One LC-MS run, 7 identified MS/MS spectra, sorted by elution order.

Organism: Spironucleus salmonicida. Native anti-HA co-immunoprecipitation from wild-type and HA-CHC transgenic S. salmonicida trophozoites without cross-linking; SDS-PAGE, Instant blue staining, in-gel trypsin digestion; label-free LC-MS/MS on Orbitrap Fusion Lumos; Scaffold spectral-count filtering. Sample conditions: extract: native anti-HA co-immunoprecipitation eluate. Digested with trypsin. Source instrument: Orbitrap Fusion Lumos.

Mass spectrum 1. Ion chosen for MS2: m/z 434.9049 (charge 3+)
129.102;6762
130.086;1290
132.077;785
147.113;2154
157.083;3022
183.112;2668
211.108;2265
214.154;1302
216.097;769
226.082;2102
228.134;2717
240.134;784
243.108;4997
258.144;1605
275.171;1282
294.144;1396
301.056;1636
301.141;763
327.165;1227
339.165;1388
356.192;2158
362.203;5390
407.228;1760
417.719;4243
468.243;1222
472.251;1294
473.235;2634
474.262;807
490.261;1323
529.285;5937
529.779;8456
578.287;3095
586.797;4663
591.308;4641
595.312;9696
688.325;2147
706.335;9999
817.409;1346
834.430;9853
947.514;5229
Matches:
#1 LNQIKDTQSQK: 99%
Matched peaks:
* 129.102 = y1-H2O
* 130.086 = y1-NH3
* 147.113 = y1
* 211.108 = b2-NH3
* 216.097 = internal QS
* 228.134 = b2
* 243.108 = internal NQ
* 258.144 = y2-NH3
* 275.171 = y2
* 339.165 = b3-NH3
* 356.192 = b3
* 362.203 = y3
* 407.228 = b7 2+
* 417.719 = y7 2+
* 472.251 = y4-H2O
* 473.235 = y4-NH3
* 474.262 = y8 2+
* 490.261 = y4
* 529.285 = y9-H2O 2+
* 529.779 = y9-NH3 2+
* 586.797 = y10-NH3 2+
* 591.308 = y5
* 595.312 = y10 2+
* 688.325 = y6-H2O
* 706.335 = y6
* 817.409 = y7-NH3
* 834.430 = y7
* 947.514 = y8

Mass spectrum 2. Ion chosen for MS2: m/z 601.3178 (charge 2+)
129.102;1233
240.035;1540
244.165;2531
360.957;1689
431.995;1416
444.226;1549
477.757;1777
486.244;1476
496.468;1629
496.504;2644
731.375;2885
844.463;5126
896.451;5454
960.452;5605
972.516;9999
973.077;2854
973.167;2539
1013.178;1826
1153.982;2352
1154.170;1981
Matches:
#1 TQQIQNSINR: 90%
Matched peaks:
* 477.757 = y8-H2O 2+
* 731.375 = y6
* 844.463 = y7
* 896.451 = b8-NH3
* 972.516 = y8

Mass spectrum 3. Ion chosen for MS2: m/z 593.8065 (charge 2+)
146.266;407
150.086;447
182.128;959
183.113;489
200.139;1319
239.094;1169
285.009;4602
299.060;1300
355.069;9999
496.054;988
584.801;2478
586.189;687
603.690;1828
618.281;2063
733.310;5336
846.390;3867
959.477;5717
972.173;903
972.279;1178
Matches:
#1 QVIIDQGEER: 90%
Matched peaks:
* 200.139 = a2
* 584.801 = prec-H2O 2+
* 618.281 = y5
* 733.310 = y6
* 846.390 = y7
* 959.477 = y8

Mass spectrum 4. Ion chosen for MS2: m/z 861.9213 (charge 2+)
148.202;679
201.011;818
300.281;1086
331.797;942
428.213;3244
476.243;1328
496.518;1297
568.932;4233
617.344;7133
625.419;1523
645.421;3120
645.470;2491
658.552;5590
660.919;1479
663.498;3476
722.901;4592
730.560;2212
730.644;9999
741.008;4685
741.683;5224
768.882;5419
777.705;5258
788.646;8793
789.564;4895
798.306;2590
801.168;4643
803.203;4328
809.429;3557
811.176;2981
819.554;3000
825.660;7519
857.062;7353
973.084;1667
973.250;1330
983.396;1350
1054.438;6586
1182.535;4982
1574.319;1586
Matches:
#1 AVDAALKANDYDTAER: 90%
Matched peaks:
* 428.213 = b5
* 476.243 = y4
* 983.396 = y8
* 1054.438 = y9
* 1182.535 = y10

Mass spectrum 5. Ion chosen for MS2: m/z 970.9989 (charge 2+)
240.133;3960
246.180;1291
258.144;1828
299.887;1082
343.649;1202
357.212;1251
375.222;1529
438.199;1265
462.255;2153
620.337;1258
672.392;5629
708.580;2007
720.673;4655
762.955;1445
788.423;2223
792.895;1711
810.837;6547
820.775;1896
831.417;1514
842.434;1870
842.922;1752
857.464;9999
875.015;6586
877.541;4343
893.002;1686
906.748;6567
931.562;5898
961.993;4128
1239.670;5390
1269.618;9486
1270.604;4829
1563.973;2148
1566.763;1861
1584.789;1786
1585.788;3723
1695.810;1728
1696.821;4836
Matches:
#1 GTVVSEEPREGQPLSEVK: 90%
Matched peaks:
* 240.133 = b3-H2O
* 246.180 = y2
* 258.144 = b3
* 357.212 = b4
* 375.222 = y3
* 462.255 = y4
* 620.337 = y11 2+
* 672.392 = y6
* 792.895 = y14 2+
* 842.434 = y15 2+
* 857.464 = y8
* 961.993 = prec-H2O 2+
* 1239.670 = y11
* 1269.618 = b12
* 1566.763 = b15
* 1584.789 = y14
* 1695.810 = b16

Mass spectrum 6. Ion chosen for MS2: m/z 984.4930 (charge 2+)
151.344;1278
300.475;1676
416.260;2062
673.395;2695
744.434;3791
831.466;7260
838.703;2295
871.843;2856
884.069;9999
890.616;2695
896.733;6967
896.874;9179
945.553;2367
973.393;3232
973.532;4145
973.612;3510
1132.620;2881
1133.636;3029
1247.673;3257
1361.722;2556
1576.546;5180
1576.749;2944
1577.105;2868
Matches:
#1 TYNTQNNSTISAASVLQR: 90%
Matched peaks:
* 416.260 = y3
* 673.395 = y6
* 744.434 = y7
* 831.466 = y8
* 1132.620 = y11

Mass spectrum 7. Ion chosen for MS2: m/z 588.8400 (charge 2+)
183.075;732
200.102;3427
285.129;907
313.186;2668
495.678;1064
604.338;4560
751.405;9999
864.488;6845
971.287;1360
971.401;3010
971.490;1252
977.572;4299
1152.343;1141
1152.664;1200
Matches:
#1 AQLLFGSALTR: 90%
Matched peaks:
* 183.075 = b2-NH3
* 200.102 = b2
* 313.186 = b3
* 604.338 = y6
* 751.405 = y7
* 864.488 = y8
* 977.572 = y9